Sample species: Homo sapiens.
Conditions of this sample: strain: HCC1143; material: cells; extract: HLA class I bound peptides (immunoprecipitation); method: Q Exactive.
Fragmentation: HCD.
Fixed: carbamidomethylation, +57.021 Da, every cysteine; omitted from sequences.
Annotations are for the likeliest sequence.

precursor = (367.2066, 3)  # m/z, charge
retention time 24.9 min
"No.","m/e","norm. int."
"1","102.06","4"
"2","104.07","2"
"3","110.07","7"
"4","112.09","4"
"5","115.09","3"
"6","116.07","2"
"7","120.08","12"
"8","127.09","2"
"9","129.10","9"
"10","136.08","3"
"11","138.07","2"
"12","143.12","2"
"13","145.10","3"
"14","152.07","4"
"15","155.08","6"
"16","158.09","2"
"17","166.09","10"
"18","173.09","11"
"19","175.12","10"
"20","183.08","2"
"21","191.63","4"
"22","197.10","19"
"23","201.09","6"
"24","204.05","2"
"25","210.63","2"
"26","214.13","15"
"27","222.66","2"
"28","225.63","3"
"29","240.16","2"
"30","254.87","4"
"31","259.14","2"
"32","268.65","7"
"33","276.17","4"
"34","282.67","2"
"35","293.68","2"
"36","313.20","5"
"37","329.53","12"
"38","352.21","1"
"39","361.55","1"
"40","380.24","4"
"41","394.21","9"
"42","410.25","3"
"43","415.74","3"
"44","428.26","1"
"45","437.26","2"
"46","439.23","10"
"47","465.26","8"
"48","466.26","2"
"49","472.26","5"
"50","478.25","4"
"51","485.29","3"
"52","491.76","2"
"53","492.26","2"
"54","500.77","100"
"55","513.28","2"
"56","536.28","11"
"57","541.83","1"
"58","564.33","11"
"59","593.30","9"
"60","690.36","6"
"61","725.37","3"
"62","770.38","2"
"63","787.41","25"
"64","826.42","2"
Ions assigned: 175.12 = y1 +R; 276.17 = y2 +T; 439.23 = y3 +Y; 268.65 = y4++ +P; 593.30 = y5 +G; 690.36 = y6 +P; 787.41 = y7 +P; 394.21 = y7++; 472.26 = y8++ +R; 500.77 = y9++ +G; 313.20 = b3 +VGR; 410.25 = b4 +P; 564.33 = b6 +PG; 282.67 = b6++; 158.09 = y1-NH3; 259.14 = y2-NH3; 770.38 = y7-NH3; 491.76 = y9-H2O++; 492.26 = y9-NH3++; 129.10 = a2; 127.09 = internal PG-CO; 155.08 = internal PG; 214.13 = internal GR; 112.09 = imm. R-NH3; 136.08 = imm. Y
Assignment: VGRPPGPYTR
Certainty: 0.99
PTMs: none
Elemental formula: C49H78N16O13
Precursor mass error: +4.1 ppm
Share of listed intensity explained: 60%
Bonds covered: 9 of 9
Protein: Metal-response element-binding transcription factor 2 (MTF2, Q9Y483)
Position in protein: 402-411
Precursor neutral mass: 1098.598 Da
Residues the ladder does not order: none